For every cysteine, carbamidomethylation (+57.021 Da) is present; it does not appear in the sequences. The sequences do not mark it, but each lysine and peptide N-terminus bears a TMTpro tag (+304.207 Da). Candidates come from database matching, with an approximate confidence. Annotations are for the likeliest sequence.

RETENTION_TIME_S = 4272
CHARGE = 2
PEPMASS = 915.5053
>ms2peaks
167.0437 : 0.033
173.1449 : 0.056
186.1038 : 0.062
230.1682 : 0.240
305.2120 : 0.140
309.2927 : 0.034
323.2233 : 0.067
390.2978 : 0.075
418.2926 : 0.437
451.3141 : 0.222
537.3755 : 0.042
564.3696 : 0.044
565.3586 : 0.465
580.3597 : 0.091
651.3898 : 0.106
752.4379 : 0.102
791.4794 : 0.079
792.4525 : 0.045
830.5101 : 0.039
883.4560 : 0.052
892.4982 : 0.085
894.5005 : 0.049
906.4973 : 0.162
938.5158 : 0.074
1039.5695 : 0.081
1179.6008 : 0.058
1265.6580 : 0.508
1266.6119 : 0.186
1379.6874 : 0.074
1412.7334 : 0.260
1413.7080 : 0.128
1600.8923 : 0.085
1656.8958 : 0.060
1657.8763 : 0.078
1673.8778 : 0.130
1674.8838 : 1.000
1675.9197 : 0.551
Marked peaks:
451.31 y1 +K
580.36 y2 +E
651.39 y3 +A
752.44 y4 +T
938.52 y5 +W
1039.57 y6 +T
1265.66 y8 +PE
1412.73 y9 +F
418.29 b1 +L
565.36 b2 +F
892.50 b5 +PET
1379.69 b9
390.30 a1
906.50 precursor-H2O^2
305.21 cleaved tag
Candidates, best first: {"LFPETWTAEK": "99%"}
Modifications: only the fixed ones
Theoretical neutral mass: 1829.0220 Da
Intensity explained: 48%
Backbone bonds with an ion: 8 of 9
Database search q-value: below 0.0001
Protein match: NADH dehydrogenase [ubiquinone] 1 alpha subcomplex assembly factor 4 (NDUFAF4, Q9P032)
Observed mass: 1828.996 Da
Order taken from the database: P3-E4

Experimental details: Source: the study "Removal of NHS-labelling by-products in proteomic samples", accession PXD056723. Organisms in this study: Homo sapiens and Bos taurus. Sample conditions: strain: Expi293; material: cell line tryptic peptides; treatment: Tris quench. The proteins underwent trypsin digestion. Which instrument and fragmentation? Orbitrap Ascend and HCD.